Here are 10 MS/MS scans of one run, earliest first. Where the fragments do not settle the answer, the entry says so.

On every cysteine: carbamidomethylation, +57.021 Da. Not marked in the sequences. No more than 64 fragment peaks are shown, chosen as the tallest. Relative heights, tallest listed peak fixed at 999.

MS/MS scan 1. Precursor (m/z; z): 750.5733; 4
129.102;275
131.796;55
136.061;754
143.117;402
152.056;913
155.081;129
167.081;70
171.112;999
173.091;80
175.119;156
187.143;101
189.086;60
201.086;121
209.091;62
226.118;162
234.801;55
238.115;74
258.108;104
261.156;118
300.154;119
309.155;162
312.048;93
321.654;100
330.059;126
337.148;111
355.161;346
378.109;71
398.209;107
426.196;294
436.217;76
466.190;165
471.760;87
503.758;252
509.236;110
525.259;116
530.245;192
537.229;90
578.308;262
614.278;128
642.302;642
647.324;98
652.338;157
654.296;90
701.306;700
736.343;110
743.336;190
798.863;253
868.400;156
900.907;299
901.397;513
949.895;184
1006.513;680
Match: VAEPGAEATSSTGEES[+79.9663]GSEHPPAVPM[+15.9949]HNK (toss-up, 50%); alternatively VAEPGAEATSSTGEESGS[+79.9663]EHPPAVPM[+15.9949]HNK (toss-up, 40%)
Too few site-determining ions to place the modification firmly.
Taxon: Homo sapiens | Neutral mass: 2998.264 Da
Fragment annotation for the first candidate:
- 129.10: y1-H2O
- 143.12: a2
- 171.11: b2
- 226.12: int(PGA)
- 258.11: int(GAE)
- 261.16: y2
- 300.15: b3
- 321.65: y5(2+)
- 355.16: int(AEPG)
- 398.21: y3
- 426.20: int(PGAEA)
- 436.22: b5-H2O
- 471.76: y9-CH4SO(2+)
- 503.76: y9(2+)
- 525.26: b6
- 642.30: y5
- 743.34: y14-H3PO4(2+)
- 900.91: y17-H3PO4(2+)
- 949.90: y17(2+)
- 1006.51: y9

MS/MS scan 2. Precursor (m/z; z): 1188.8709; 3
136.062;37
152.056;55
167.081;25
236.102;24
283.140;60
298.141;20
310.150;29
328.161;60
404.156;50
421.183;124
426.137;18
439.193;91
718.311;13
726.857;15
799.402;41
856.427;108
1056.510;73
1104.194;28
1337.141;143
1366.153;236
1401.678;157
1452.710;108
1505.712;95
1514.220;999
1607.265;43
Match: SS[+79.9663]PGQPEAGPEGAQERPSQAAPAVEAEGPGSSQAPR (toss-up, 45%); alternatively S[+79.9663]SPGQPEAGPEGAQERPSQAAPAVEAEGPGSSQAPR (long shot, 15%)
Too few site-determining ions to place the modification firmly.
Neutral mass: 3563.591 Da
Fragment annotation for the first candidate:
- 283.14: int(PGQ)
- 298.14: int(PEA)
- 439.19: b5-H3PO4
- 726.86: y15(2+)
- 799.40: y8
- 856.43: y9
- 1056.51: y11
- 1104.19: y34(3+)
- 1366.15: y28(2+)
- 1401.68: y29(2+)
- 1452.71: y15
- 1607.27: y33(2+)

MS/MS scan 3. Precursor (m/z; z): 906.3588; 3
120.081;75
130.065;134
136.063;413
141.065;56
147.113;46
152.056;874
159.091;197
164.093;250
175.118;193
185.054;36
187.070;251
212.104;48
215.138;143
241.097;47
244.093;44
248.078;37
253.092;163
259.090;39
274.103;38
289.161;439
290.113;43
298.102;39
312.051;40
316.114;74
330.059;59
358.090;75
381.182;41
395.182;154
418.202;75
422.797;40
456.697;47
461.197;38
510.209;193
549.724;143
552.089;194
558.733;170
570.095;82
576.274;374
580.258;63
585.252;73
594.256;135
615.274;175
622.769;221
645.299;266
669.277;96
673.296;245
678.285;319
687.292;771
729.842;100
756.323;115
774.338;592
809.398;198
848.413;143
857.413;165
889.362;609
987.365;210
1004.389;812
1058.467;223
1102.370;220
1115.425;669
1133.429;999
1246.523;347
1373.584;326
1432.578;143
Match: WAHDKFSGEEGEIEDDES[+79.9663]GTENR (near certain, 98%)
Monoisotopic mass: 2716.0562 Da | Mass error: -0.6 ppm | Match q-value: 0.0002 | Taxon: Homo sapiens | Neutral mass: 2716.055 Da
Fragment annotation:
- 120.08: immonium F
- 159.09: immonium W
- 175.12: y1
- 187.07: int(GE)
- 244.09: int(EN)
- 253.09: int(HD)
- 259.09: int(EE)
- 274.10: int(SGE)
- 289.16: y2
- 298.10: int(GEE-H2O)
- 316.11: int(GEE)
- 395.18: b3
- 418.20: y3
- 456.70: b8-NH3(2+)
- 510.21: b4
- 576.27: y5
- 585.25: b10-H2O(2+)
- 594.26: b10(2+)
- 622.77: b11(2+)
- 645.30: y6-H3PO4
- 678.29: b12-H2O(2+)
- 687.29: b12(2+)
- 774.34: y7-H3PO4
- 889.36: y8-H3PO4
- 1004.39: y9-H3PO4
- 1058.47: b9
- 1102.37: y9
- 1133.43: y10-H3PO4
- 1246.52: y11-H3PO4
- 1373.58: b12
- 1432.58: y13-H3PO4

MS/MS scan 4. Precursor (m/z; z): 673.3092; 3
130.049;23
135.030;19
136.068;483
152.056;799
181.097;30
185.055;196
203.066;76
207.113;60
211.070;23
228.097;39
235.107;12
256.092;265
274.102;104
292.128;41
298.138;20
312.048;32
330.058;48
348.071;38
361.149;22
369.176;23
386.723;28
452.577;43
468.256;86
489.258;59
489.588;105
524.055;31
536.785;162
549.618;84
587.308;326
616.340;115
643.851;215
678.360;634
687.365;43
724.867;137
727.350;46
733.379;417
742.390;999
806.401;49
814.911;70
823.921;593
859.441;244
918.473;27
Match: DSAYQS[+79.9663]ITHYRPVSASR (near certain, 99%)
Monoisotopic mass: 2016.9055 Da | Mass error: +0.1 ppm | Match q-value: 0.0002 | Taxon: Homo sapiens | Neutral mass: 2016.906 Da
Fragment annotation:
- 185.06: b2-H2O
- 203.07: b2
- 207.11: int(AY-CO)
- 235.11: int(AY)
- 256.09: b3-H2O
- 274.10: b3
- 292.13: int(YQ)
- 386.72: y7(2+)
- 468.26: y8(2+)
- 536.79: y9(2+)
- 587.31: y10(2+)
- 616.34: y6
- 643.85: y11(2+)
- 678.36: y12-H3PO4(2+)
- 727.35: y12(2+)
- 742.39: y13-H3PO4(2+)
- 823.92: y14-H3PO4(2+)
- 859.44: y15-H3PO4(2+)
- 918.47: y8-NH3

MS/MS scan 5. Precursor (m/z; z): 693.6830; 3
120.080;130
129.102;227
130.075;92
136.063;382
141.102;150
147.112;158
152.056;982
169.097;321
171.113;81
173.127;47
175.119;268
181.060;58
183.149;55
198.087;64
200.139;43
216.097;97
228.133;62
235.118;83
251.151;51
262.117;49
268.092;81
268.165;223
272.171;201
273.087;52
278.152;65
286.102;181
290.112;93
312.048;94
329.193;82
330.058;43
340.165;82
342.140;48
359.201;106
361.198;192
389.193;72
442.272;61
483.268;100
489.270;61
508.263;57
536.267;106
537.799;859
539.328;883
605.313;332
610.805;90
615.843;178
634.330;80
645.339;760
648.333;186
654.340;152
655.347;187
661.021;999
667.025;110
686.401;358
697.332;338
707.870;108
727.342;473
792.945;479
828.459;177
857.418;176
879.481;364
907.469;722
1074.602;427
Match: RGASQAS[+79.9663]GPLPGPHFPLPGR (toss-up, 60%); alternatively RGAS[+79.9663]QASGPLPGPHFPLPGR (long shot, 30%)
Too few site-determining ions to place the modification firmly.
Taxon: Homo sapiens | Neutral mass: 2078.027 Da
Fragment annotation for the first candidate:
- 120.08: immonium F
- 175.12: y1
- 198.09: int(GAS-H2O)
- 216.10: int(GAS)
- 268.17: int(GPL)
- 329.19: y3
- 389.19: int(PGPH)
- 442.27: y4
- 489.27: y9(2+)
- 537.80: y10(2+)
- 539.33: y5
- 648.33: b14-H3PO4(2+)
- 661.02: prec-H3PO4(3+)
- 686.40: y6
- 697.33: b14(2+)
- 907.47: b10-H3PO4
- 1074.60: y10

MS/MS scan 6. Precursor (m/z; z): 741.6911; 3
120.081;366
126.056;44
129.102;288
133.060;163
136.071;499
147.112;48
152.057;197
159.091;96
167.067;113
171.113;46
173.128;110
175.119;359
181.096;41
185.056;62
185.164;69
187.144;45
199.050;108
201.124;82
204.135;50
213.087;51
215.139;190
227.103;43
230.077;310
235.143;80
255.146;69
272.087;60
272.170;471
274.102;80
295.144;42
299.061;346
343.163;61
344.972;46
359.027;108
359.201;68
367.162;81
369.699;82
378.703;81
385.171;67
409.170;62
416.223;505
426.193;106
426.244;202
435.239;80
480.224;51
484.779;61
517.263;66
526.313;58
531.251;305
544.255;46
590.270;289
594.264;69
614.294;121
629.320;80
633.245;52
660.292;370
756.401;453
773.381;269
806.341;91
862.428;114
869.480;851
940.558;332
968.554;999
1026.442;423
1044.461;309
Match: RQQLETLVLSS[+79.9663]DLEDGSPR (toss-up, 55%); alternatively RQQLETLVLS[+79.9663]SDLEDGSPR (toss-up, 40%)
Too few site-determining ions to place the modification firmly.
Taxon: Homo sapiens | Neutral mass: 2222.051 Da
Fragment annotation for the first candidate:
- 173.13: int(LS-CO)
- 175.12: y1
- 187.14: int(TL-CO)
- 201.12: int(LS)
- 215.14: int(TL)
- 255.15: y2-NH3
- 272.17: y2
- 359.20: y3
- 369.70: b6-H2O(2+)
- 378.70: b6(2+)
- 416.22: y4
- 426.24: b7-H2O(2+)
- 435.24: b7(2+)
- 484.78: b8(2+)
- 526.31: b4
- 531.25: y5
- 660.29: y6
- 756.40: b6
- 773.38: y7
- 869.48: b7
- 940.56: a8
- 968.55: b8
- 1044.46: y10-H3PO4

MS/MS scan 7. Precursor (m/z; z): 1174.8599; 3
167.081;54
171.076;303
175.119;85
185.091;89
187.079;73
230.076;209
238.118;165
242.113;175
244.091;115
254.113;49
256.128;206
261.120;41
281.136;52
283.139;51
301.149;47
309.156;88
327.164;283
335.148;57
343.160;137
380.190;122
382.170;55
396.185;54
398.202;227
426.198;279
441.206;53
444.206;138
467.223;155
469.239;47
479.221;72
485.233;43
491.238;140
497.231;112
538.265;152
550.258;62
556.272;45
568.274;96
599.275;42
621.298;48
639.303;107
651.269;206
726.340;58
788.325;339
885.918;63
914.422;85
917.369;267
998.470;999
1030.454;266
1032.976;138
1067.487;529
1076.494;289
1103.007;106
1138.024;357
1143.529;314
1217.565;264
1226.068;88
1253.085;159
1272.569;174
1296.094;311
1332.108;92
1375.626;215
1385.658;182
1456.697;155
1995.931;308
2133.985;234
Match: STAPSAAASASASAAASS[+79.9663]PAGGGAEALELLEHCGVCR (very likely, 85%)
Monoisotopic mass: 3521.5552 Da | Mass error: +0.8 ppm | Taxon: Homo sapiens | Neutral mass: 3521.558 Da
Fragment annotation:
- 167.08: int(PS-H2O)
- 171.08: b2-H2O
- 175.12: y1
- 185.09: int(PS)
- 238.12: int(APS-H2O)
- 242.11: b3-H2O
- 256.13: int(APS)
- 283.14: int(PAGG)
- 301.15: int(SAAA)
- 327.16: int(APSA)
- 335.15: y2
- 380.19: int(LEH)
- 398.20: int(PSAAA)
- 426.20: b5-H2O
- 444.21: b5
- 485.23: int(PSAAAS)
- 491.24: y4
- 497.23: b6-H2O
- 568.27: b7-H2O
- 639.30: b8-H2O
- 651.27: y5
- 726.34: b9-H2O
- 788.33: y6
- 885.92: y16(2+)
- 914.42: y17(2+)
- 917.37: y7
- 998.47: y19(2+)
- 1030.45: y8
- 1032.98: y20-H3PO4(2+)
- 1076.49: y21-H3PO4(2+)
- 1143.53: y9
- 1272.57: y10
- 1385.66: y11
- 1456.70: y12
- 1995.93: y19

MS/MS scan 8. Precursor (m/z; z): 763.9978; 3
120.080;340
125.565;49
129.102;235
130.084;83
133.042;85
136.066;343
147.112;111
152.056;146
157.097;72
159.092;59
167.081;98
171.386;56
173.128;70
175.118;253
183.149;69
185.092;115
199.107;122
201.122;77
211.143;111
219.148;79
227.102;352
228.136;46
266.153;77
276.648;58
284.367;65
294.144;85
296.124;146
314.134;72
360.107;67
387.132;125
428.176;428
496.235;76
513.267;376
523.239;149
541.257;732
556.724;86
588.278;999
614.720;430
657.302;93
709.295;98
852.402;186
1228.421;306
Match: [-17.0265]-QTVPSENIPLPECSS[+79.9663]PPSCK (very likely, 85%); alternatively [-17.0265]-QTVPSENIPLPECS[+79.9663]SPPSCK (long shot, 5%)
Too few site-determining ions to place the modification firmly.
Monoisotopic mass: 2288.9695 Da | Mass error: +0.9 ppm | Taxon: Homo sapiens | Neutral mass: 2288.972 Da
Fragment annotation for the first candidate:
- 129.10: y1-H2O
- 130.08: y1-NH3
- 133.04: immonium C(cam)
- 147.11: y1
- 185.09: a2
- 294.14: b3-H2O
- 296.12: int(PSE-H2O)
- 314.13: int(PSE)
- 387.13: int(PEC)
- 428.18: int(PSEN)
- 496.24: b5
- 541.26: int(PSENI)
- 588.28: y5
- 614.72: y10(2+)
- 657.30: y6-H3PO4
- 852.40: b8
- 1228.42: y10

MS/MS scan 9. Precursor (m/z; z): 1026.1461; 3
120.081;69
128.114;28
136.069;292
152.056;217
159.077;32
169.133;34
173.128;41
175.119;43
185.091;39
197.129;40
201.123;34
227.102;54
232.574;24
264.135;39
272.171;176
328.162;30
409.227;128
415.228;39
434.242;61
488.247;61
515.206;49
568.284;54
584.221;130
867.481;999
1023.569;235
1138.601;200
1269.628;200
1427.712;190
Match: RNDS[+79.9663]IYEASSLYGISAMDGVPFTLHPR (likely, 65%); alternatively RNDSIYEASS[+79.9663]LYGISAMDGVPFTLHPR (long shot, 10%); alternatively RNDSIYEAS[+79.9663]SLYGISAMDGVPFTLHPR (long shot, 5%)
Too few site-determining ions to place the modification firmly.
Neutral mass: 3075.416 Da
Fragment annotation for the first candidate:
- 120.08: immonium F
- 159.08: int(AS)
- 169.13: int(VP-CO)
- 173.13: int(SL-CO)
- 175.12: y1
- 197.13: int(VP)
- 201.12: int(SL)
- 272.17: y2
- 409.23: y3
- 434.24: y7(2+)
- 515.21: b8(2+)
- 568.28: b5-H3PO4
- 867.48: y7
- 1023.57: y9
- 1138.60: y10
- 1269.63: y11
- 1427.71: y13

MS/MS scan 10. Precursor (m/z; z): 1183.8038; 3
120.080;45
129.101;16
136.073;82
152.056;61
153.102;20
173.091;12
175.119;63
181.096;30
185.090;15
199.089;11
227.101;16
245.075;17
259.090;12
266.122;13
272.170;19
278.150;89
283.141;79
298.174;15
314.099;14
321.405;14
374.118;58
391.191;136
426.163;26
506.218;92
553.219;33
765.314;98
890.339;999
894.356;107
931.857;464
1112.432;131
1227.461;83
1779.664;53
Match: YFDEEFTAQMITIT[+79.9663]PPDQDDSMECVDSER (likely, 75%); alternatively YFDEEFT[+79.9663]AQMITITPPDQDDSMECVDSER (long shot, 5%); alternatively YFDEEFTAQMIT[+79.9663]ITPPDQDDSMECVDSER (long shot, 5%)
Too few site-determining ions to place the modification firmly.
Taxon: Homo sapiens | Neutral mass: 3548.390 Da
Fragment annotation for the first candidate:
- 120.08: immonium F
- 136.07: immonium Y
- 173.09: int(TA)
- 175.12: y1
- 245.08: int(DE)
- 259.09: int(EE)
- 283.14: a2
- 374.12: int(DEE)
- 391.19: y3
- 426.16: b3
- 506.22: y4
- 553.22: int(PPDQD)
- 765.31: y6
- 890.34: y15(2+)
- 894.36: y7
- 931.86: y16-H3PO4(2+)
- 1112.43: y9
- 1227.46: y10
- 1779.66: y15

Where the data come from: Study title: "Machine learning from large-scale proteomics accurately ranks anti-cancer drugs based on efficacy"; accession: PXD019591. Derived from Homo sapiens. Recorded for this sample: material: cancer cell line. The sample was digested using trypsin. Mass spectrometer used: Q Exactive Plus.